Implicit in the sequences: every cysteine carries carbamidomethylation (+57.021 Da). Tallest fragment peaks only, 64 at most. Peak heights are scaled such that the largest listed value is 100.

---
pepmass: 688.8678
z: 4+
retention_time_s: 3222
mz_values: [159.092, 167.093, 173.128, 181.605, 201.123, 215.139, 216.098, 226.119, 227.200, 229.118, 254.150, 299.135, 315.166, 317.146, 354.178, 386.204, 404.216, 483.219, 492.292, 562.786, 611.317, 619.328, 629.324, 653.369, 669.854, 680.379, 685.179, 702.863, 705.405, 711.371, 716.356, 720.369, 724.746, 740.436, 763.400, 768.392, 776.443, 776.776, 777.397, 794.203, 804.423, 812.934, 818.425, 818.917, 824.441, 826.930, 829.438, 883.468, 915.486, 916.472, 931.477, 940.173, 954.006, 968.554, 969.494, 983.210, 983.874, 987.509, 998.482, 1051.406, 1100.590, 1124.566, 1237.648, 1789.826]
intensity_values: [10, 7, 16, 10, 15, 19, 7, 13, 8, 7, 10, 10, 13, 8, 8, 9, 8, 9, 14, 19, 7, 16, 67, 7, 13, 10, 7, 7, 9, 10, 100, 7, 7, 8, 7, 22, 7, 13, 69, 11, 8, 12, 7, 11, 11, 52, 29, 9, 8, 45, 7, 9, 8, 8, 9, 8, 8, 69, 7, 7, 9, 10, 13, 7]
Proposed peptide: LSQKHMVNWITTNVLASISPQQEK
Assignment confidence: secure
Cleavages seen: 14 of 23 | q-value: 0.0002 | Protein's organism: Drosophila melanogaster | Neutral mass: 2751.442 Da
Assignments: 404.22 y3 +QEK, 629.32 y5 +PQ, 315.17 y5^2+, 716.36 y6 +S, 829.44 y7 +I, 916.47 y8 +S, 987.51 y9 +A, 1100.59 y10 +L, 201.12 b2 +LS, 824.44 b7, 1124.57 b9 +NW, 562.79 b9^2+, 1237.65 b10 +I, 619.33 b10^2+, 669.85 b11^2+ +T, 720.37 b12^2+ +T, 777.40 b13^2+ +N, 826.93 b14^2+ +V, 883.47 b15^2+ +L, 386.20 y3-H2O, 611.32 y5-H2O, 969.49 y9-H2O, 711.37 b12-H2O^2+, 768.39 b13-H2O^2+, 818.43 b14-NH3^2+, 173.13 a2, 215.14 internal IT, 216.10 internal SQ, 226.12 internal PQ, 299.14 internal TTN-H2O, 317.15 internal TTN, 354.18 internal PQQ, 483.22 internal PQQE, 159.09 W immonium

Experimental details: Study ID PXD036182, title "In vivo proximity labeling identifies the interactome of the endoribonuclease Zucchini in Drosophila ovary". Species of origin: Drosophila melanogaster. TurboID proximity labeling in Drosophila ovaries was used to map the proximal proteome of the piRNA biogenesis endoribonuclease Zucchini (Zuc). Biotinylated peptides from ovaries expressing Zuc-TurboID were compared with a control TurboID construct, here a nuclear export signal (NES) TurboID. Sample details: material: ovary; extract: streptavidin-enriched biotinylated peptides. The protease used was trypsin. Peptides were fragmented with HCD and the spectra were recorded on Orbitrap Eclipse.